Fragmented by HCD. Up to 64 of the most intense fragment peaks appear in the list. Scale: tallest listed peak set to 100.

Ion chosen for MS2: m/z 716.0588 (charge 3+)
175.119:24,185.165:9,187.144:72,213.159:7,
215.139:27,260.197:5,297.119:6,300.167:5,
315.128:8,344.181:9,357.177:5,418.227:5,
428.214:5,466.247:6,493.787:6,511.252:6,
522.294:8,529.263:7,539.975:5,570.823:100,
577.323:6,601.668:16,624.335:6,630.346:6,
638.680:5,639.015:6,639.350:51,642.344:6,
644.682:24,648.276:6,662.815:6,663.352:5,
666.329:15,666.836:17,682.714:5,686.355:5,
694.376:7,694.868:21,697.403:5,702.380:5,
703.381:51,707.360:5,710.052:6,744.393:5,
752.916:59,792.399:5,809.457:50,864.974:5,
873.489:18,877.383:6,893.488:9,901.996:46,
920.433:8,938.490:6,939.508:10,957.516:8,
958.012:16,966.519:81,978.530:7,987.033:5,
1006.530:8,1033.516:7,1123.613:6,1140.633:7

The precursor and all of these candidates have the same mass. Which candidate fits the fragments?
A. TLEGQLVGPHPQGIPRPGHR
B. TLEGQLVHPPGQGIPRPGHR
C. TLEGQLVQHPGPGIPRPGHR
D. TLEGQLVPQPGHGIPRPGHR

Selected: C, TLEGQLVQHPGPGIPRPGHR. Matched b and y ions per candidate: 12 for A, 12 for B, 18 for C and 12 for D.

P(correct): 99%
Annotation:
mz,ion
175.119,y1+
185.165,internal LV-CO
187.144,a2+
213.159,internal LV
215.139,b2+
297.119,internal EGQ-H2O
315.128,internal EGQ
344.181,b3+
428.214,internal LEGQ
466.247,y4+
493.787,y9++
511.252,b5-H2O+
522.294,y10++
529.263,b5+
570.823,y11++
601.668,y17+++
624.335,b6-H2O+
639.350,y12++
642.344,b6+
644.682,y18+++
694.868,y13-NH3++
702.380,y6-NH3+
703.381,y13++
710.052,precursor-H2O+++
752.916,y14++
809.457,y15++
864.974,y16-NH3++
873.489,y16++
893.488,y17-NH3++
901.996,y17++
957.516,y18-H2O++
958.012,y18-NH3++
966.519,y18++
978.530,a9+
1006.530,b9+
1123.613,y11-NH3+
1140.633,y11+